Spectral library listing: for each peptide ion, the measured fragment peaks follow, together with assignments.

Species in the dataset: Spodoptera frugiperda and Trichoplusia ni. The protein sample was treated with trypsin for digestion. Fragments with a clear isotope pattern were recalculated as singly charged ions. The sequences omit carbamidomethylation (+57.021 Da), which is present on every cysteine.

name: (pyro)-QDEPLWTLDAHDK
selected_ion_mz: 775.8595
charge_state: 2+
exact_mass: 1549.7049
mzs: [159.0915, 168.7635, 183.1489, 199.2084, 211.1439, 216.3950, 227.1030, 300.0539, 399.1990, 407.1547, 435.1500, 437.0599, 453.1606, 470.2376, 493.7523, 517.2542, 538.2551, 566.2481, 585.2648, 598.3099, 679.3247, 698.3455, 752.3170, 799.3942, 916.5276, 967.4548, 985.4786, 986.4664, 1098.5515, 1332.0488]
intensities: [1017, 416, 2922, 373, 933, 388, 3027, 428, 3427, 535, 787, 464, 6533, 1752, 525, 457, 994, 837, 2308, 510, 494, 2376, 840, 9999, 699, 712, 6894, 3012, 3103, 599]
annotation: ["imm(W)", null, "internal PL-CO", null, "internal PL", null, "internal EP", null, "y3+", null, "b4-H2O+", null, "b4+", "y4+", null, null, "a5+", "b5+", "y5+", "y10++", null, "y6+", "b6+", "y7+", null, "y8-H2O+", "y8+", null, "y9+", null]
Estimated probability: 99%